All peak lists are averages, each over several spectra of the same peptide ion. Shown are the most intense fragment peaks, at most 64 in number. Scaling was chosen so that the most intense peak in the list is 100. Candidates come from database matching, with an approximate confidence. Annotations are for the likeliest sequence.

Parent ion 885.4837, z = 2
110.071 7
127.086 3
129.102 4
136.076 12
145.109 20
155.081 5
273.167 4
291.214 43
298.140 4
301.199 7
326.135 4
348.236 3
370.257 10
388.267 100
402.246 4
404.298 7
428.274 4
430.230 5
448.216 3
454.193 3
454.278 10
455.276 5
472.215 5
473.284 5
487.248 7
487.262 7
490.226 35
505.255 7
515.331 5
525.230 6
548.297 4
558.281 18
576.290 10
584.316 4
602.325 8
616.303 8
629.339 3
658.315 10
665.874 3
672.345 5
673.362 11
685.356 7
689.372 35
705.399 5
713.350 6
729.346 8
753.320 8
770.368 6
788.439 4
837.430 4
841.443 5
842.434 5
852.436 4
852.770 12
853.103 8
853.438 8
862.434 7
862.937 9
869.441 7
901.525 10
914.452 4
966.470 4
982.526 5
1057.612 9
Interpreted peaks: 689.372 (y7) | 788.439 (y8) | 901.525 (y9) | 1057.612 (y11) | 505.255 (b3) | 576.290 (b4) | 713.350 (b5) | 770.368 (b6) | 869.441 (b7) | 982.526 (b8) | 672.345 (y7-NH3) | 487.248 (b3-H2O) | 558.281 (b4-H2O) | 548.297 (a4) | 685.356 (a5) | 841.443 (a7) | 110.071 (imm. H) | 145.109 (tag ion)
Likeliest peptide: [iTRAQ4plex]-LC[Carbamidomethyl]SAHGVLVPGGFGVR 0.90
Modifications: an iTRAQ 4-plex tag on the N-terminus and carbamidomethylation on C2
Molecular formula: C76[13C]3H128N23[15N]O20S
Intensity explained: 28%
Stretches of unproven order: L1-S3, P10-R16

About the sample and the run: The material is from Plasmodium falciparum. The method of fragmentation was HCD.